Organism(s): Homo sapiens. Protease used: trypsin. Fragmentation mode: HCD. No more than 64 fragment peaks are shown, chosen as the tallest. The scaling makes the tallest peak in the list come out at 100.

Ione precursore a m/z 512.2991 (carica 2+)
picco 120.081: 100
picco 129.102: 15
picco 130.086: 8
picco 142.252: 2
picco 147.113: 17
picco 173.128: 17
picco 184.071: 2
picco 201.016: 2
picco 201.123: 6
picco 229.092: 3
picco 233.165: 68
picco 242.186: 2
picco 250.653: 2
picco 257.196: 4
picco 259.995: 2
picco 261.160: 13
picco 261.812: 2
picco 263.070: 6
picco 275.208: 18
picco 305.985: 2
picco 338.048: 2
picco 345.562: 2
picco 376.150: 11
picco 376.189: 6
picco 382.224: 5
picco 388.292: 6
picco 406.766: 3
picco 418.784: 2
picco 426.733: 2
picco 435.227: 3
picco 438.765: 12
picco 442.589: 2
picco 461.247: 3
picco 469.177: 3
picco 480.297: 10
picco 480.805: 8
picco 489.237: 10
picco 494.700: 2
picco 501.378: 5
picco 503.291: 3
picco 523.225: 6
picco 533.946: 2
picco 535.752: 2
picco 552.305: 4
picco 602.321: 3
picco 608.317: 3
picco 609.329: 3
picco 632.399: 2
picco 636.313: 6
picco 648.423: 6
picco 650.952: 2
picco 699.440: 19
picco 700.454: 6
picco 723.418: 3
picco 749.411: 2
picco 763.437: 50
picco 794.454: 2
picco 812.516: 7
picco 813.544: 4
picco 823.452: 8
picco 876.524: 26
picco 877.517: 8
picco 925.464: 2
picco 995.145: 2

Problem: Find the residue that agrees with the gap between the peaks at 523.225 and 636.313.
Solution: Spacing 113.088 -> leucine or isoleucine (L/I), residue mass 113.084.

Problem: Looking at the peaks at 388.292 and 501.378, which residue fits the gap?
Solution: The match is leucine or isoleucine (L/I): gap 113.086, residue mass 113.084.

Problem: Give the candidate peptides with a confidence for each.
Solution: FLDM(+15.99)LIKK
Estimated confidence: 0.99

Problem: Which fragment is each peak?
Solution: imm(F) 120.081, y(1)-H2O+ 129.102, y(1)-NH3+ 130.086, y(1)+ 147.113, a(2)+ 233.165, int. IK 242.186, y(2)-H2O+ 257.196, b(2)+ 261.160, int. DM(+15.99) 263.070, y(2)+ 275.208, b(3)+ 376.189, y(6)++ 382.224, y(3)+ 388.292, y(7)-CH4SO++ 406.766, y(7)++ 438.765, p-CH4SO++ 480.297, int. LDM(+15.99)L 489.237, y(4)+ 501.378, p-H2O++ 503.291, b(4)+ 523.225, a(5)+ 608.317, b(5)+ 636.313, y(6)-CH4SO+ 699.440, y(6)+ 763.437, y(7)+ 876.524

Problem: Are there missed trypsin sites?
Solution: 1, after K7.